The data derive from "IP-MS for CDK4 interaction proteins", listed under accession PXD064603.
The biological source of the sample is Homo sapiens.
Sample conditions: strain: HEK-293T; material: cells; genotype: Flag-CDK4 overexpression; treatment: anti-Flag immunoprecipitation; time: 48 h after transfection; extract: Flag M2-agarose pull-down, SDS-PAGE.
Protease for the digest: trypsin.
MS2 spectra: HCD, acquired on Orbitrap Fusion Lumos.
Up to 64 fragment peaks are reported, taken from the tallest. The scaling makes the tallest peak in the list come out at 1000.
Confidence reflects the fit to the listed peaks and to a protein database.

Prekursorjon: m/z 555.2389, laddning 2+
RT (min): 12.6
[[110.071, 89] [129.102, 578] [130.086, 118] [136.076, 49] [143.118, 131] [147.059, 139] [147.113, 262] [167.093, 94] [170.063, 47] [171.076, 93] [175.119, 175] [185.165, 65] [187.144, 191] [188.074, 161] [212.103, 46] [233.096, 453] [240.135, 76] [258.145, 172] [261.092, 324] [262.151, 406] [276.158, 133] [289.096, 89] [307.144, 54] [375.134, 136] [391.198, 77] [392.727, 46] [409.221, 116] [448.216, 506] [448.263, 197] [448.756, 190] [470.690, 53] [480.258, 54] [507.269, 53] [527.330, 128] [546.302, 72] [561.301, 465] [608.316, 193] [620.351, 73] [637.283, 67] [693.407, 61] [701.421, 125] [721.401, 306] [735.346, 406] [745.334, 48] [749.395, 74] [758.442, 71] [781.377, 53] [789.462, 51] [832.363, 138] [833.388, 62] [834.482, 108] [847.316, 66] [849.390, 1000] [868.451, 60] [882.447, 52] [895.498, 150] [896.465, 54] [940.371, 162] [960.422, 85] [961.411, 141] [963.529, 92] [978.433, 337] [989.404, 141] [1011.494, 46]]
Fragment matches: 175.119 = y1, 262.151 = y2, 391.198 = y3, 448.216 = y4, 561.301 = y5, 735.346 = y6, 849.390 = y7, 978.433 = y8, 261.092 = b2, 375.134 = b3, 832.363 = y7-NH3, 960.422 = y8-H2O, 961.411 = y8-NH3, 233.096 = a2, 289.096 = internal NC(+71.04)
Proposed peptides:
  MENC(+71.04)LGESR, probability 90%
Mods: propionamide on C4
Formula: C42H72N14O17S2
Calculated monoisotopic mass: 1108.4641 Da
Matched intensity: 46%
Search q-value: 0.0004
From protein: LIM domain and actin-binding protein 1 (LIMA1, Q9UHB6)
Measured neutral mass: 1108.463 Da
Order not fixed by the main ion series: none